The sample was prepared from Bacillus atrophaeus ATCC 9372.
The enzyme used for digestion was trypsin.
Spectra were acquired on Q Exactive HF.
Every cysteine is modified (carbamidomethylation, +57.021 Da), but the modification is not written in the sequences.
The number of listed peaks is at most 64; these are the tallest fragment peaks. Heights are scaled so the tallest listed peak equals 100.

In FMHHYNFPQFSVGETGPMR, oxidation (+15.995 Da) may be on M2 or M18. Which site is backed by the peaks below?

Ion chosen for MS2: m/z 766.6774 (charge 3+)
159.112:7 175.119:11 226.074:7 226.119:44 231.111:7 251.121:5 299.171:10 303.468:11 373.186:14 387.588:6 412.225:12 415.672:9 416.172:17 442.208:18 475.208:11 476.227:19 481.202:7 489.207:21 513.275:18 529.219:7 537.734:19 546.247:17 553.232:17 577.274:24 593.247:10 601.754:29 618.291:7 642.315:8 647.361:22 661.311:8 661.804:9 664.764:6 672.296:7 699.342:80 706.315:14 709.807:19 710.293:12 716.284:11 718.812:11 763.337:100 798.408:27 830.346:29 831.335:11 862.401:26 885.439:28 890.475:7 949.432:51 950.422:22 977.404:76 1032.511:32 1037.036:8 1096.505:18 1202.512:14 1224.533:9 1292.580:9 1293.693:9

Putting the modification on M18 matches y7 at 763.337, y9 at 949.432 and b7 at 977.404; putting it on M2 does not. Assigned site M18: FMHHYNFPQFSVGETGPM[Oxidation]R.

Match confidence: secure
Fragment matches: y1 (175.119), internal-PQ (226.119), a2 (251.121), internal-FPQ (373.186), y4-64 (412.225), b6^2+ (415.672), b3 (416.172), y4 (476.227), b7^2+ (489.207), y5-64 (513.275), b8-17^2+ (529.219), b8^2+ (537.734), b4 (553.232), y5 (577.274), b9-17^2+ (593.247), b9^2+ (601.754), y6-64 (642.315), y12^2+ (661.311), y7-64 (699.342), y6 (706.315), b11-18^2+ (709.807), b11-17^2+ (710.293), b11^2+ (718.812), y7 (763.337), y8-64 (798.408), b6 (830.346), y8 (862.401), y9-64 (885.439), y9 (949.432), b7 (977.404), y10-64 (1032.511), y10 (1096.505), b9 (1202.512)